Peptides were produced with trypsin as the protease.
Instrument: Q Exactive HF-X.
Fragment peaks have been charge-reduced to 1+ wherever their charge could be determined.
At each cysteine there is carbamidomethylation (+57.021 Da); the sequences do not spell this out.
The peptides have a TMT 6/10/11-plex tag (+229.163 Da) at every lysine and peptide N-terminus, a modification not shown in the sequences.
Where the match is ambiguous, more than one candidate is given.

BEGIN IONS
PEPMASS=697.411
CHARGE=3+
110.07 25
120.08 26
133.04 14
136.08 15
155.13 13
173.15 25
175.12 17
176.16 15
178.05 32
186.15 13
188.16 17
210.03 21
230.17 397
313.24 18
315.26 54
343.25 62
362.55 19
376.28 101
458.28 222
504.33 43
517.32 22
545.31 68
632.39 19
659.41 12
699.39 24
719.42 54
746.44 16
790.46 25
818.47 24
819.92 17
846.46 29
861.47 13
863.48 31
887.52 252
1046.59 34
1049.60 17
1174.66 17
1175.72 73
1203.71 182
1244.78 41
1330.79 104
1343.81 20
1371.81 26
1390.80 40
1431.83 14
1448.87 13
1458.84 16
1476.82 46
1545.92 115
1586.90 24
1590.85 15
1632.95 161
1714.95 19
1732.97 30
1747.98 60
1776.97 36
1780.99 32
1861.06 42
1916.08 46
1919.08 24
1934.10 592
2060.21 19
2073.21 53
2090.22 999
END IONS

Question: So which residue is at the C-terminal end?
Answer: K (lysine).

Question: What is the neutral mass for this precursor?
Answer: 2089.211 Da [(m/z − 1.00728) × 3].

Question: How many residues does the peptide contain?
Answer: 13 residues long.

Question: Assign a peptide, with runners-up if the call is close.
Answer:
1) IDSPGFKPASQQK (almost certain, 99%)

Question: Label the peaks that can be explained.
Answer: prec = 2090.22; intact tag = 230.17; y6 = 887.52; b2 = 458.28; b7 = 1203.71; y11 = 1632.95; y10 = 1545.92; y1 = 376.28; a7 = 1175.72; b3 = 545.31; b1 = 343.25; y12 = 1747.98; y4 = 719.42; a1 = 315.26; y2 = 504.33; y7 = 1244.78; b6 = 846.46; b9 = 1371.81; imm F = 120.08; y5 = 790.46; b11 = 1586.90; b5 = 699.39; a6 = 818.47; a3 = 517.32; a9 = 1343.81; b12 = 1714.95; y3 = 632.39; b10 = 1458.84; y9-NH3 = 1431.83; y9 = 1448.87; PGFK internal = 659.41